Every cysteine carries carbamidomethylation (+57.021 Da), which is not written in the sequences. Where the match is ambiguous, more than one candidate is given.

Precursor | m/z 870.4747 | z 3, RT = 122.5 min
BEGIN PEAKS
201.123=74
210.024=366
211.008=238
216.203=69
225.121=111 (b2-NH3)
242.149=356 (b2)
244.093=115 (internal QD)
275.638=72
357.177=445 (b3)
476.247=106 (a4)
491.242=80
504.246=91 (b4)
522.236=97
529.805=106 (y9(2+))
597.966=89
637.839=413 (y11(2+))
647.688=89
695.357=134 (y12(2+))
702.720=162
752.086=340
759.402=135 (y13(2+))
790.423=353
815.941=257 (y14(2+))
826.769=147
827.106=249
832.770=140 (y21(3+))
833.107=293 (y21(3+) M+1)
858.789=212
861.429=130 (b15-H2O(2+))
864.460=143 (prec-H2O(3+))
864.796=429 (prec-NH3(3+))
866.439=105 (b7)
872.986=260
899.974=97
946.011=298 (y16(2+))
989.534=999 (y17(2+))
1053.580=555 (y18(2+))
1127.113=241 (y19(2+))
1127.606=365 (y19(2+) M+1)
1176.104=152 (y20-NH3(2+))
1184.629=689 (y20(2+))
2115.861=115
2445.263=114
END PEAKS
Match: LQDFKSFLLKDSETSQRLANLR 99%
Mods: none
Molecular formula: C115H189N33O36
Precursor mass error: +1.9 ppm
Cleavages seen: 12 of 21
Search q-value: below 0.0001
From protein: Serine hydroxymethyltransferase, mitochondrial (SHMT2, P34897)
Residues: 465-486
Taxon: Homo sapiens
Measured neutral mass: 2608.402 Da

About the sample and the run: Species in the dataset: Homo sapiens and Mus musculus. Protein digestion was performed with trypsin. Source instrument: Q Exactive.